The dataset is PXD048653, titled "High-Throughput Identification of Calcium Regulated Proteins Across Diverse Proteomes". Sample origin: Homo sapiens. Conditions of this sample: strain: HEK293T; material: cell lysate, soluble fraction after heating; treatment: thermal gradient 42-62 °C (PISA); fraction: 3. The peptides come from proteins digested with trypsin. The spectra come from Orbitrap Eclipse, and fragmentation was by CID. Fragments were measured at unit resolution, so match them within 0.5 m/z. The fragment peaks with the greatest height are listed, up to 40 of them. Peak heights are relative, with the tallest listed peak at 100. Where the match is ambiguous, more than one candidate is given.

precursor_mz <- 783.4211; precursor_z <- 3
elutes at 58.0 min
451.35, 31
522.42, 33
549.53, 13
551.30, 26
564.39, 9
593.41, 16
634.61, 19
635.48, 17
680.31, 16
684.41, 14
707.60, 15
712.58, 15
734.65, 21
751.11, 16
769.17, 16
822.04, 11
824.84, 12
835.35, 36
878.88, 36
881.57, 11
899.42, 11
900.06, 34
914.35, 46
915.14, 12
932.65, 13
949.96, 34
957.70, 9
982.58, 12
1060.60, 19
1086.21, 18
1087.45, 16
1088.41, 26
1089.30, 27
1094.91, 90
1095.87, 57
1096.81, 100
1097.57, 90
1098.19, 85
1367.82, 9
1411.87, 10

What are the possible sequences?
(tmtpro)-MDENRFVAVTSSNAAK(tmtpro)
How sure: confident

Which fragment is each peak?
451.35 (y1), 522.42 (y2), 549.53 (b6^2), 551.30 (b2), 593.41 (y3), 634.61 (b8^2), 680.31 (b3), 707.60 (y4), 734.65 (b10^2), 769.17 (y12-H2O^2 or b11-H2O^2), 835.35 (y13^2), 878.88 (b13^2), 881.57 (y6), 899.42 (y14^2), 914.35 (b14^2), 949.96 (b15^2), 982.58 (y7)

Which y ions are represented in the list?
y1, y2, y3, y4, y6, y7, y13 and y14.

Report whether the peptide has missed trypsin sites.
The count is 1, after R5.